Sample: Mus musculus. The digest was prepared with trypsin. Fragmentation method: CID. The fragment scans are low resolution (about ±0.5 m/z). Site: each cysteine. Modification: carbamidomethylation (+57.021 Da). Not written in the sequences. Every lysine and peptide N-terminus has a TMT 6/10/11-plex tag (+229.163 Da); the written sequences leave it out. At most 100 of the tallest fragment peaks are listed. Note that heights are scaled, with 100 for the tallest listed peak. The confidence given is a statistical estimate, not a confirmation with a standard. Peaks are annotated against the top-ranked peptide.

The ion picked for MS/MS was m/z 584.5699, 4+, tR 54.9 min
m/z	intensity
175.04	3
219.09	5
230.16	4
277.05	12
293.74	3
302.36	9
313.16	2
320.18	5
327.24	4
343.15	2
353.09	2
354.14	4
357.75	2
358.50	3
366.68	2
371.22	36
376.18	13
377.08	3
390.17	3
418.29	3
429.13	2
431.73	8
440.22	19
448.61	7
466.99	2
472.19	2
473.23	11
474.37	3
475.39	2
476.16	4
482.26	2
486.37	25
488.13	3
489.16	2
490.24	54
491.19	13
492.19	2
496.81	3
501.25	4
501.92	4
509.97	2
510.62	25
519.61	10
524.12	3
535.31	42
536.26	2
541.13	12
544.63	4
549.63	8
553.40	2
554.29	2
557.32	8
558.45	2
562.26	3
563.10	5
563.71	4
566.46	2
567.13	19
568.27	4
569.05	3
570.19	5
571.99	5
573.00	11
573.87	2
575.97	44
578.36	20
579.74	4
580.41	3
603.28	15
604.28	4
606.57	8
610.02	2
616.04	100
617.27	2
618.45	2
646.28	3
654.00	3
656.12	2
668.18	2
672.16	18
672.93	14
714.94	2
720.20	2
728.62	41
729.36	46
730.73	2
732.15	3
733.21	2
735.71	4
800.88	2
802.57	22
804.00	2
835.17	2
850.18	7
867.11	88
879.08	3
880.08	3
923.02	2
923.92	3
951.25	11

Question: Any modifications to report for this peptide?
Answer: The answer is no.

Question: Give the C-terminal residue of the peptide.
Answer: Lysine, i.e. K.

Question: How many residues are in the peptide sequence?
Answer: 16 amino acid residues.

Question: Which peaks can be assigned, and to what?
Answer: 376.18 y1+ | 490.24 y2+ | 603.28 y3+ | 302.36 y3++ | 440.22 y5++ | 557.32 b3+ | 616.04 b9++ | 672.16 b10++ | 729.36 b11++ | 802.57 b12++ | 867.11 b13++ | 473.23 y2-NH3+ | 377.08 y1+ isotope | 474.37 y2-NH3+ isotope | 491.19 y2+ isotope | 558.45 b3+ isotope | 604.28 y3+ isotope

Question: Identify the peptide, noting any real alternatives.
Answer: GNRPNSTNCIIFEINK
Probability: 99%

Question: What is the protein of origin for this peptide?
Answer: A-kinase anchor protein SPHKAP (Sphkap, Q6NSW3), residues 160 to 175.

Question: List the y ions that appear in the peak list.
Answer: y1, y2, y3 and y5.

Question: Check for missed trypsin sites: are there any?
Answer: Count: 0.

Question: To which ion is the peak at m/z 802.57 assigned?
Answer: m/z: 802.57 | Ion: b12++ | Description: the first 12 residues (GNRPNSTNCIIF), charge 2+